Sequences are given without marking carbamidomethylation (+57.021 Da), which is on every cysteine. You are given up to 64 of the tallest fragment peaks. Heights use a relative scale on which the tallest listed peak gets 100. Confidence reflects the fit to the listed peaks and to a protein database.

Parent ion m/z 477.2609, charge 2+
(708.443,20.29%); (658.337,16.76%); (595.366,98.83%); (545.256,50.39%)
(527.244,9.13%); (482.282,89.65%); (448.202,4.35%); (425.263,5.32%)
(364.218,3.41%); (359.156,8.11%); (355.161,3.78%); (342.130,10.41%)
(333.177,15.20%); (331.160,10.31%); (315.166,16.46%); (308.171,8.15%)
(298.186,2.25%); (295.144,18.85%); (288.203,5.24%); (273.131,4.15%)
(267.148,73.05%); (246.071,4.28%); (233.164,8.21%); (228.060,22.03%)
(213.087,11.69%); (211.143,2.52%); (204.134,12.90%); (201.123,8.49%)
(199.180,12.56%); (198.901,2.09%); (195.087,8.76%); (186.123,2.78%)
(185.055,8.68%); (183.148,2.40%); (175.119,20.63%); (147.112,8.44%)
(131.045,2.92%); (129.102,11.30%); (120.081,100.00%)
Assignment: [+43.0058]-SDILGHLR
Confidence: 90%
Molecular formula: C40H68N14O13
Calculated mass: 952.5090 Da
Mass error: -1.9 ppm
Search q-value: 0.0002
Protein's organism: Homo sapiens
Precursor neutral mass: 952.507 Da
Stretches of unproven order: none
Fragment annotation: 131.045: b1, 175.119: y1, 228.060: b2-H2O, 246.071: b2, 288.203: y2, 298.186: y5 2+, 308.171: int(LGH), 331.160: a3, 359.156: b3, 425.263: y3, 482.282: y4, 595.366: y5, 708.443: y6

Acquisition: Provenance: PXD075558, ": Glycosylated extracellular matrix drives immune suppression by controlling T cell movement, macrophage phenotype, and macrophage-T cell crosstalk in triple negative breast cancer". Sample source (organism): Homo sapiens. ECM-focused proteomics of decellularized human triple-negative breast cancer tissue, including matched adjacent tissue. Cleavage enzyme: trypsin. Spectra from Q Exactive.